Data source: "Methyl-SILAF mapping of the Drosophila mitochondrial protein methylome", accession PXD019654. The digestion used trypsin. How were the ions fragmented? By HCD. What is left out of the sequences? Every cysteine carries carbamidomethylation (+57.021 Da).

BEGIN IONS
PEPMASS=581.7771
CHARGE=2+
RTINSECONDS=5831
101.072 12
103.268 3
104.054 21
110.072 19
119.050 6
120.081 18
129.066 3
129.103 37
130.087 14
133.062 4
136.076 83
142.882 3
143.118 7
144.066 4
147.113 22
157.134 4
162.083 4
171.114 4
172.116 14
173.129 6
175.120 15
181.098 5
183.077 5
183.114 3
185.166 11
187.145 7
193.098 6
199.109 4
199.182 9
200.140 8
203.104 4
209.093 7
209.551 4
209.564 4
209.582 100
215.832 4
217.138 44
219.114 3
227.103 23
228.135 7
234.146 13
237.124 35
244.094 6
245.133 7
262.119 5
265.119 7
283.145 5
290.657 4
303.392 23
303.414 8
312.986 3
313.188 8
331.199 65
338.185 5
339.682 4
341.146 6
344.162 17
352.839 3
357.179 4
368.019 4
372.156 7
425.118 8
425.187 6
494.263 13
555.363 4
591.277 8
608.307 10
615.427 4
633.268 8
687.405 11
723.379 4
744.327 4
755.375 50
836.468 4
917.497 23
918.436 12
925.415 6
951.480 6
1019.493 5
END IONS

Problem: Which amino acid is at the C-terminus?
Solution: That is lysine (K).

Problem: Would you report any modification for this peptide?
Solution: Yes. Mods: acetylation on the N-terminus.

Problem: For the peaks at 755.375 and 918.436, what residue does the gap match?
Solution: gap=163.061; residue=tyrosine (Y); residue mass=163.063

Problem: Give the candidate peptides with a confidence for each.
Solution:
#1 (ac)-TTYFNYPSK: 99%

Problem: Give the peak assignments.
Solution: F immonium (120.081), y1-H2O+ (129.103), y1-NH3+ (130.087), Y immonium (136.076), b1+ (144.066), y1+ (147.113), b2-H2O+ (227.103), y2+ (234.146), y3-H2O+ (313.188), y3+ (331.199), int(YFN) (425.187), y4+ (494.263), y5-NH3+ (591.277), y5+ (608.307), y6+ (755.375), y7+ (918.436), y8+ (1019.493)

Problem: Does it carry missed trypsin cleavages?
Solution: Count: 0.

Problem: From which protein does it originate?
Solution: Fructose-bisphosphate aldolase (Ald1, P07764), residues 2 to 10; the same sequence is also encoded elsewhere (other genes: 3).